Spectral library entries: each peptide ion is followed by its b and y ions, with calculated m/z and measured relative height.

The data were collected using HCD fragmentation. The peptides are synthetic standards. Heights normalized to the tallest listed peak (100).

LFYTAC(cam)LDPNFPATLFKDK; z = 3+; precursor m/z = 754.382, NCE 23
147.113/3 (y1+)
261.160/69 (b2+)
390.235/1 (y3+)
424.223/15 (b3+)
460.266/13 (y8++)
525.271/9 (b4+)
533.800/3 (y9++)
537.303/3 (y4+)
596.308/8 (b5+)
639.348/27 (y11++)
696.862/14 (y12++)
753.404/16 (y13++)
756.339/2 (b6+)
833.419/40 (y14++)
868.937/43 (y15++)
869.423/48 (b7+)
919.461/61 (y16++)
984.450/7 (b8+)
1000.993/100 (y17++)
1066.593/2 (y9+)
1074.527/15 (y18++)
1277.689/8 (y11+)

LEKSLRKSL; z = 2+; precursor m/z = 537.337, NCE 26
219.134/7 (y2+)
243.134/23 (b2+)
416.274/100 (y7++)
428.274/19 (b7++)
471.790/44 (b8++)
480.795/74 (y8++)
503.330/6 (y4+)
616.414/10 (y5+)
703.446/56 (y6+)
831.541/48 (y7+)
960.584/8 (y8+)

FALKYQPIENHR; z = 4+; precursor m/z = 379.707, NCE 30
156.593/3 (y2++)
175.119/25 (y1+)
213.614/2 (y3++)
219.113/12 (b2+)
278.135/1 (y4++)
312.178/12 (y2+)
312.181/12 (b5++)
334.677/4 (y5++)
383.204/30 (y6++)
395.544/4 (y9+++)
426.221/33 (y3+)
433.239/2 (y10+++)
456.918/1 (y11+++)
528.765/3 (y8++)
555.263/100 (y4+)
592.812/16 (y9++)
668.347/25 (y5+)
751.414/1 (b6+)
765.400/64 (y6+)
893.459/5 (y7+)
1056.522/5 (y8+)

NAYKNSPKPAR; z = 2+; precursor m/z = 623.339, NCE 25
175.119/27 (y1+)
186.087/22 (b2+)
343.209/32 (y3+)
349.151/44 (b3+)
385.219/4 (y7++)
449.267/22 (y8++)
477.246/5 (b4+)
530.799/100 (y9++)
566.317/18 (y10++)
568.357/40 (y5+)
591.289/16 (b5+)
655.389/33 (y6+)
678.321/18 (b6+)
769.432/83 (y7+)
897.526/44 (y8+)
903.468/18 (b8+)
1060.590/22 (y9+)
1071.558/12 (b10+)

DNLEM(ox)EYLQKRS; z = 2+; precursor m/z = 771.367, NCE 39
230.077/100 (b2+)
262.151/14 (y2+)
343.161/13 (b3+)
390.246/15 (y3+)
397.730/2 (y6++)
462.251/1 (y7++)
472.204/3 (b4+)
518.305/21 (y4+)
535.769/2 (y8++)
600.290/1 (y9++)
619.239/1 (b5+)
631.389/25 (y5+)
794.452/30 (y6+)
923.495/25 (y7+)
1070.530/5 (y8+)
1199.573/3 (y9+)

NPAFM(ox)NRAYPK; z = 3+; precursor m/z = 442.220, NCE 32
147.113/24 (y1+)
212.103/14 (b2+)
244.166/100 (y2+)
283.140/3 (b3+)
317.687/4 (y5++)
374.709/45 (y6++)
407.229/8 (y3+)
424.198/1 (b7++)
448.226/36 (y7++)
459.716/1 (b8++)
478.266/4 (y4+)
521.761/58 (y8++)
557.279/36 (y9++)
605.805/11 (y10++)
748.410/6 (y6+)
847.388/1 (b7+)
895.445/5 (y7+)
1042.514/1 (y8+)
1113.551/1 (y9+)

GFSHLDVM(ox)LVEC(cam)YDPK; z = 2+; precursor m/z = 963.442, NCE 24
244.166/100 (y2+)
359.193/5 (y3+)
429.188/7 (b4+)
542.272/16 (b5+)
657.299/12 (b6+)
756.367/7 (b7+)
811.329/11 (y6+)
817.881/7 (y13++)
861.397/19 (y14++)
1016.487/5 (b9+)
1023.482/6 (y8+)
1170.517/6 (y9+)
1384.612/13 (y11+)
1682.719/24 (b14+)

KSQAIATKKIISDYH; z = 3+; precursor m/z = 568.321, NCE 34
156.077/100 (y1+)
216.134/5 (b2+)
319.140/46 (y2+)
344.193/2 (b3+)
415.230/5 (b4+)
434.167/6 (y3+)
438.235/7 (y7++)
478.798/9 (b9++)
502.282/2 (y8++)
521.199/20 (y4+)
528.314/8 (b5+)
535.340/8 (b10++)
552.806/2 (y9++)
588.325/3 (y10++)
591.882/4 (b11++)
599.351/6 (b6+)
634.283/25 (y5+)
635.398/1 (b12++)
644.867/4 (y11++)
680.385/6 (y12++)
692.912/6 (b13++)
700.399/6 (b7+)
744.414/4 (y13++)
747.367/21 (y6+)
774.443/3 (b14++)
787.930/12 (y14++)
828.494/10 (b8+)
875.462/9 (y7+)
956.589/1 (b9+)
1003.557/3 (y8+)
1104.605/2 (y9+)
1175.642/4 (y10+)
1288.726/1 (y11+)

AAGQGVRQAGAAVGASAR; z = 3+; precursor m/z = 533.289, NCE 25
143.081/11 (b2+)
175.119/1 (y1+)
200.103/4 (b3+)
246.156/1 (y2+)
280.661/9 (y6++)
316.180/4 (y7++)
320.680/1 (b7++)
328.162/5 (b4+)
333.188/4 (y3+)
351.698/1 (y8++)
384.709/4 (b8++)
404.225/11 (y4+)
415.728/1 (y10++)
420.228/9 (b9++)
448.738/17 (b10++)
461.247/100 (y5+)
479.757/1 (y11++)
484.251/39 (b6+)
484.257/39 (b11++)
519.776/47 (b12++)
557.807/10 (y12++)
560.315/36 (y6+)
569.310/10 (b13++)
597.821/4 (b14++)
607.342/5 (y13++)
631.352/18 (y7+)
633.339/1 (b15++)
635.852/35 (y14++)
640.353/2 (b7+)
699.882/9 (y15++)
702.389/4 (y8+)
728.392/42 (y16++)
759.411/10 (y9+)
763.911/4 (y17++)
768.411/2 (b8+)
830.448/1 (y10+)
839.448/3 (b9+)
896.470/5 (b10+)
967.507/6 (b11+)
1038.544/10 (b12+)

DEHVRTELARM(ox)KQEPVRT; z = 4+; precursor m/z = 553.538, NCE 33
120.066/8 (y1+)
236.648/15 (y4++)
245.077/18 (b2+)
276.167/3 (y2+)
319.156/14 (b5++)
365.198/3 (y6++)
369.680/4 (b6++)
375.235/4 (y3+)
382.136/35 (b3+)
403.211/3 (b10+++)
434.201/18 (b7++)
448.919/6 (y11+++)
452.223/2 (b11+++)
472.288/74 (y4+)
481.204/4 (b4+)
490.743/5 (b8++)
494.921/6 (b12+++)
526.262/6 (b9++)
577.649/30 (y14+++)
580.621/22 (b14+++)
580.814/7 (y9++)
601.330/27 (y5+)
604.313/4 (b10++)
610.672/77 (y15+++)
616.332/12 (y10++)
656.358/100 (y16+++)
672.874/15 (y11++)
699.372/7 (y17+++)
729.389/5 (y6+)
741.878/10 (b12++)
787.920/6 (y13++)
805.907/4 (b13++)
857.484/3 (y7+)
867.396/3 (b7+)
870.428/3 (b14++)

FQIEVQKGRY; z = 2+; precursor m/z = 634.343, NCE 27
182.081/7 (y1+)
276.134/86 (b2+)
389.218/9 (b3+)
395.204/17 (y3+)
440.238/4 (y7++)
496.780/36 (y8++)
518.261/9 (b4+)
523.299/12 (y4+)
543.806/10 (b9++)
560.809/16 (y9++)
617.329/13 (b5+)
651.357/30 (y5+)
745.388/2 (b6+)
750.426/35 (y6+)
879.468/65 (y7+)
992.552/100 (y8+)

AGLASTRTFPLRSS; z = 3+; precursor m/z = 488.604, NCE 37
106.050/1 (y1+)
129.066/6 (b2+)
193.082/3 (y2+)
242.150/11 (b3+)
280.164/3 (y5++)
313.187/1 (b4+)
329.188/1 (b7++)
349.183/2 (y3+)
353.698/1 (y6++)
462.267/3 (y4+)
482.272/2 (y8++)
532.796/9 (y9++)
559.320/24 (y5+)
576.312/47 (y10++)
611.831/100 (y11++)
657.368/1 (b7+)
668.373/16 (y12++)
679.881/1 (b13++)
696.883/38 (y13++)
706.388/6 (y6+)
758.416/1 (b8+)
807.436/9 (y7+)
905.484/1 (b9+)

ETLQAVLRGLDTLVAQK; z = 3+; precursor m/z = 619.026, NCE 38
147.113/65 (y1+)
231.098/20 (b2+)
275.171/31 (y2+)
346.208/88 (y3+)
445.277/25 (y4+)
607.367/28 (y11++)
656.901/31 (y12++)
659.409/15 (y6+)
692.420/100 (y13++)
756.449/75 (y14++)
774.436/14 (y7+)
812.991/27 (y15++)